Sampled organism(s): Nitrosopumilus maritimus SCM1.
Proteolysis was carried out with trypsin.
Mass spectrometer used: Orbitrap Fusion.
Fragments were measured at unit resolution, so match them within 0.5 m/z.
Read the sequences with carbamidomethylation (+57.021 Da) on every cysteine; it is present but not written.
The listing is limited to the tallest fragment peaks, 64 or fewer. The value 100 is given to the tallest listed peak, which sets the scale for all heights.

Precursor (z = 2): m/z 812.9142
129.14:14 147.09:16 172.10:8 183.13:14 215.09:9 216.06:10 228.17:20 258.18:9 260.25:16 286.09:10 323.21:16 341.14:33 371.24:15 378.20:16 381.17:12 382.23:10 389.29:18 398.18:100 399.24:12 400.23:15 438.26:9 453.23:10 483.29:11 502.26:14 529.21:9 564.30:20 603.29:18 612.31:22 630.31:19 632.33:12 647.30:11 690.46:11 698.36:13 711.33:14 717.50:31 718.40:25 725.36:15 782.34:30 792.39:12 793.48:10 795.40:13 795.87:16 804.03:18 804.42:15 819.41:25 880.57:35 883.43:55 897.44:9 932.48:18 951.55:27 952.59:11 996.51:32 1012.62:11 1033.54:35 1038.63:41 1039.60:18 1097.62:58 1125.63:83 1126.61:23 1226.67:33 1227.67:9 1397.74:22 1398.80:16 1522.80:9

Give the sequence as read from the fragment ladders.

Precursor m/z = 812.9142, charge = 2+, neutral mass = 1623.814 Da.

y series, read from the C-terminus, starting from water plus a proton (19.018):
y1 147.09: +128.07 = K/Q
y2 260.25: +113.16 = L/I
y3 389.29: +129.04 = E
y4 502.26: +112.97 = L/I
y5 603.29: +101.03 = T
y6 717.50: +114.21 = N
y7 880.57: +163.07 = Y
y8 951.55: +70.98 = A
y9 1038.63: +87.08 = S
y10 1125.63: +87.00 = S
y11 1226.67: +101.04 = T
y13 1397.74: +171.07 = maybe G + N; order not shown
MH+ - last y ion: 227.08 = maybe A + R, or K/Q + V, or L/I + N; order not shown

b series, reading in from the N-terminus, initial value a proton (1.007):
b2 228.17: +227.16 = maybe A + R, or K/Q + V, or L/I + N; order not shown
b4 399.24: +171.07 = maybe G + N; order not shown

Sequence with mass gaps: <227.16><171.07>TSSAYNTLEL(K/Q). Read L as L or I.

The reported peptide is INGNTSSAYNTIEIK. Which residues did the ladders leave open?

227.16: IN, 227.127 by calculation
171.07: GN, 171.064 by calculation
Its calculated mass is 1623.810 Da, and the precursor gives 1623.814.

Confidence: 0.99
Fragment matches:
y10 1125.63
y9 1038.63
y7 880.57
y11 1226.67
y6 717.50
y8 951.55
y10 isotope 1126.61
y13 1397.74
b2 228.17
y3 389.29
y9 isotope 1039.60
y5 603.29
prec-18^2 804.03
y2 260.25
y1 147.09
y13 isotope 1398.80
a4 or y3-18 371.24
y1-18 129.14
y4 502.26
b4-18 381.17
b4 399.24
b5-17 483.29
y8 isotope 952.59
y11 isotope 1227.67